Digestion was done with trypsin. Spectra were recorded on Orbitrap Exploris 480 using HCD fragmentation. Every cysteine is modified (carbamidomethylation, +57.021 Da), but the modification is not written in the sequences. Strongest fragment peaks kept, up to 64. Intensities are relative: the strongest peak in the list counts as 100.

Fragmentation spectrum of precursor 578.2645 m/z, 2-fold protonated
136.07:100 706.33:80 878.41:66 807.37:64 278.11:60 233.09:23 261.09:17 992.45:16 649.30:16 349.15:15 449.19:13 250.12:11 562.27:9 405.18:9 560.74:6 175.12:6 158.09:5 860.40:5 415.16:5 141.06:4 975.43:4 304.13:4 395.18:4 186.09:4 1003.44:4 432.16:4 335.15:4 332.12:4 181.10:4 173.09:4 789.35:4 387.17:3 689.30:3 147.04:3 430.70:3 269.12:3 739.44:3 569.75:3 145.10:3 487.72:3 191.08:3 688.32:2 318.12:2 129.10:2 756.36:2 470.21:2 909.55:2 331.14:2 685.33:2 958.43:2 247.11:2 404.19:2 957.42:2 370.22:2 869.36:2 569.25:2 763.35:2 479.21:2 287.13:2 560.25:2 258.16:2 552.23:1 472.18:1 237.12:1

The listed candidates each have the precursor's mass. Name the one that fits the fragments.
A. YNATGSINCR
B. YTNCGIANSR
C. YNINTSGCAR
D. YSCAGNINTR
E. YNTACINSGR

Candidate A: YNATGSINCR.

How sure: 0.99
Fragment ions:
y1+	175.12
y2+	335.15
y3+	449.19
y4+	562.27
y5+	649.30
y6+	706.33
y7+	807.37
y7++	404.19
y8+	878.41
y9+	992.45
b2+	278.11
b3+	349.15
y1-NH3+	158.09
y2-NH3+	318.12
y3-NH3+	432.16
y6-H2O+	688.32
y6-NH3+	689.30
y7-H2O++	395.18
y8-H2O+	860.40
y8-H2O++	430.70
y9-NH3+	975.43
y9-H2O++	487.72
b2-NH3+	261.09
b3-H2O+	331.14
b3-NH3+	332.12
a2+	250.12
prec-H2O++	569.25
prec-NH3++	569.75
int. AT-CO	145.10
int. AT	173.09
int. NA	186.09
int. NAT-H2O	269.12
int. NAT	287.13
imm Y	136.07